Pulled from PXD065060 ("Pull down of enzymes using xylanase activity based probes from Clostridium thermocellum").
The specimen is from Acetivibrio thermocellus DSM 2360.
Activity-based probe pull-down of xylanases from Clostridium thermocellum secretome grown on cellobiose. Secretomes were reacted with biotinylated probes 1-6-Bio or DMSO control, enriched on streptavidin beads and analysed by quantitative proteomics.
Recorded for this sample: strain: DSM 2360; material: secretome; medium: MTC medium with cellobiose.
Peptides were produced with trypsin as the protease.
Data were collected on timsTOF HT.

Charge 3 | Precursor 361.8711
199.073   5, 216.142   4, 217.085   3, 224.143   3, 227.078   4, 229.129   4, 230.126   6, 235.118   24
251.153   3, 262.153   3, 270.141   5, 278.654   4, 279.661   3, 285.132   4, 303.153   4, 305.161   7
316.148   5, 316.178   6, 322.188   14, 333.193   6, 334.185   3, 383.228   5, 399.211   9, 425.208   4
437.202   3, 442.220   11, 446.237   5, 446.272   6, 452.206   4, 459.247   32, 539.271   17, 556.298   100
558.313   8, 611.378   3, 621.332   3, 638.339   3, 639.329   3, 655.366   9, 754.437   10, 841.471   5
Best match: LESVVPHFR [high]
Molecular formula: C50H78N14O13
Theoretical neutral mass: 1082.5873 Da
Mass error: +3.9 ppm
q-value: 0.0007
Source protein: Beta-xylanase (Cthe_2590, A3DIL1)
Species: Acetivibrio thermocellus
Measured neutral mass: 1082.591 Da
Stretches of unproven order: L1-E2, F8-R9
Interpreted peaks: 230.126 (y3 2+); 235.118 (int PH); 270.141 (y4-NH3 2+); 278.654 (y4 2+); 305.161 (y2-NH3); 316.148 (int ESV); 322.188 (y2); 334.185 (int VPH); 383.228 (int SVVP); 442.220 (y3-NH3); 446.237 (b8-H2O 2+); 459.247 (y3); 539.271 (y4-NH3); 556.298 (y4); 638.339 (y5-NH3); 655.366 (y5); 754.437 (y6); 841.471 (y7)